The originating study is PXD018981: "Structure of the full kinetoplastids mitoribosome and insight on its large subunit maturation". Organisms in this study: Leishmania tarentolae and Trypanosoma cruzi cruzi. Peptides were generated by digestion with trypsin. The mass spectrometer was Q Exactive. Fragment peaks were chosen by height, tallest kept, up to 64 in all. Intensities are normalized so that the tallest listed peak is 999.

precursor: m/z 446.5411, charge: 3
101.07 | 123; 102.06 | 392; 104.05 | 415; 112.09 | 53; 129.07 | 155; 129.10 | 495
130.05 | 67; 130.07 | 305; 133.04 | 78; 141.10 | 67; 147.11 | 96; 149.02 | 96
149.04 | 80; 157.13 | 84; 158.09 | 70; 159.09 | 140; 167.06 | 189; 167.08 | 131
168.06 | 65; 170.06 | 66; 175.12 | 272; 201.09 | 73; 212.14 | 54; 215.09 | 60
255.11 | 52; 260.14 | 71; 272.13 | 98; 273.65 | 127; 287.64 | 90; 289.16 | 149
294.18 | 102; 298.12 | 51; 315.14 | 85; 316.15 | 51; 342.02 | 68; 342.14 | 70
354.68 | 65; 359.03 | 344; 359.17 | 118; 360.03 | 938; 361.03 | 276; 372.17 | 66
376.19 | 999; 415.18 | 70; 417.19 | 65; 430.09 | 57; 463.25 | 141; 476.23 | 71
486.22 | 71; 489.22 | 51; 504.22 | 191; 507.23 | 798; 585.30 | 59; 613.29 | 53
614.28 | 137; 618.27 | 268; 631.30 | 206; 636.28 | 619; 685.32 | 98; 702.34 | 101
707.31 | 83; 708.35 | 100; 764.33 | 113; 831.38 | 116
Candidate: KMWQGAEMSNR
Match confidence: 99%
Share of listed intensity explained: 56%; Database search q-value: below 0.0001; Protein's organism: Leishmania tarentolae
Fragment assignments:
101.07 | 123 "immonium Q"; 102.06 | 392 "immonium E"; 104.05 | 415 "immonium M"; 112.09 | 53 "immonium R-NH3"; 129.07 | 155 "int. GA"; 129.10 | 495 "unknown"
130.05 | 67 "unknown"; 130.07 | 305 "unknown"; 133.04 | 78 "unknown"; 141.10 | 67 "unknown"; 147.11 | 96 "unknown"; 149.02 | 96 "unknown"
149.04 | 80 "unknown"; 157.13 | 84 "unknown"; 158.09 | 70 "y1-NH3"; 159.09 | 140 "immonium W"; 167.06 | 189 "unknown"; 167.08 | 131 "unknown"
168.06 | 65 "unknown"; 170.06 | 66 "unknown"; 175.12 | 272 "y1"; 201.09 | 73 "int. AE"; 212.14 | 54 "unknown"; 215.09 | 60 "unknown"
255.11 | 52 "unknown"; 260.14 | 71 "b2"; 272.13 | 98 "y2-NH3"; 273.65 | 127 "unknown"; 287.64 | 90 "b4²⁺"; 289.16 | 149 "y2"
294.18 | 102 "unknown"; 298.12 | 51 "unknown"; 315.14 | 85 "int. WQ"; 316.15 | 51 "b5²⁺"; 342.02 | 68 "unknown"; 342.14 | 70 "unknown"
354.68 | 65 "unknown"; 359.03 | 344 "unknown"; 359.17 | 118 "y3-NH3"; 360.03 | 938 "unknown"; 361.03 | 276 "unknown"; 372.17 | 66 "int. WQG"
376.19 | 999 "y3"; 415.18 | 70 "unknown"; 417.19 | 65 "unknown"; 430.09 | 57 "unknown"; 463.25 | 141 "unknown"; 476.23 | 71 "unknown"
486.22 | 71 "unknown"; 489.22 | 51 "y4-H2O"; 504.22 | 191 "unknown"; 507.23 | 798 "y4"; 585.30 | 59 "unknown"; 613.29 | 53 "b5-H2O"
614.28 | 137 "b5-NH3"; 618.27 | 268 "y5-H2O"; 631.30 | 206 "b5"; 636.28 | 619 "y5"; 685.32 | 98 "b6-NH3"; 702.34 | 101 "b6"
707.31 | 83 "y6"; 708.35 | 100 "unknown"; 764.33 | 113 "y7"; 831.38 | 116 "b7"